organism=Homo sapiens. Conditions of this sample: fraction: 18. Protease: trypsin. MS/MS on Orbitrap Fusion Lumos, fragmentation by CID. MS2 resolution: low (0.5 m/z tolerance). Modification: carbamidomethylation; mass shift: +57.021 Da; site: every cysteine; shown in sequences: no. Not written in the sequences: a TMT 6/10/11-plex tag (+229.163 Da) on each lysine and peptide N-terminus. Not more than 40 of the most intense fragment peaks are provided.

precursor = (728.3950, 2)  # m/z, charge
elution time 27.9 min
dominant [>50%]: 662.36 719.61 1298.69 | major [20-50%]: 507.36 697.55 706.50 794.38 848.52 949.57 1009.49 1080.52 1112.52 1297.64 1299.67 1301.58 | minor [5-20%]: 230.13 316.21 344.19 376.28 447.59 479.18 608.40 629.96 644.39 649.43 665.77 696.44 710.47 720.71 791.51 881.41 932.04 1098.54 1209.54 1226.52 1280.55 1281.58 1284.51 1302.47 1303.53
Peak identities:
376.28	y1 +K
662.36	y4 +SQA
791.51	y5 +E
848.52	y6 +G
949.57	y7 +T
1112.52	y8 +Y
344.19	b1 +N
507.36	b2 +Y
608.40	b3 +T
794.38	b5 +GE
881.41	b6 +S
1009.49	b7 +Q
1080.52	b8 +A
644.39	y4-H2O
316.21	a1
479.18	a2
719.61	prec-H2O 2+
Suggested sequence: NYTGESQAK (very strong, 99%)
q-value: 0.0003
Measured neutral mass: 1454.775 Da
Order not fixed by the main ion series: none